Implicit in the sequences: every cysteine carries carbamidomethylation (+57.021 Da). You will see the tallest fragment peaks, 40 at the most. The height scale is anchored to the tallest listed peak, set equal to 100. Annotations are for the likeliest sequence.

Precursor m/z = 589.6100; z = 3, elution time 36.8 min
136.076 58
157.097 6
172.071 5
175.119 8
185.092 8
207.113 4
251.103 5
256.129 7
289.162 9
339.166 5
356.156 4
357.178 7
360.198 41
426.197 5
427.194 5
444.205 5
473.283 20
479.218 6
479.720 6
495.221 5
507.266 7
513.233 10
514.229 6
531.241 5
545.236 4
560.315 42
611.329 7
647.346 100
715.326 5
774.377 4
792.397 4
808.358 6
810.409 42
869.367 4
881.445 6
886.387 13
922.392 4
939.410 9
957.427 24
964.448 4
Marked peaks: 647.346 (y6), 136.076 (Y immonium), 560.315 (y5), 810.409 (y7), 360.198 (y3), 957.427 (b11), 473.283 (y4), 886.387 (b10), 513.233 (b6-H2O), 289.162 (y2), 939.410 (b11-H2O), 185.092 (b2), 175.119 (y1), 256.129 (b3), 357.178 (b4), 157.097 (a2), 881.445 (y8), 172.071 (internal-GN), 426.197 (b5-H2O), 531.241 (b6), 444.205 (b5), 427.194 (internal-PSGNA), 251.103 (internal-YS), 339.166 (b4-H2O), 715.326 (b8), 869.367 (b10-NH3), 356.156 (internal-PSGN), 792.397 (y7-H2O)
Likeliest peptide: SPATSSPSGNAYSSLANR (good)
PTMs: none | Theoretical neutral mass: 1765.8231 Da | Intensity explained: 88% | Protein: Aryl hydrocarbon receptor nuclear translocator 2 (ARNT2, Q9HBZ2) | Protein positions: 618-635 | Protein's organism: Homo sapiens | Residues whose order the peaks leave open: S1-P2, P7-S8, G9-N10

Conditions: The biological material was derived from Homo sapiens. Fragmentation method: HCD.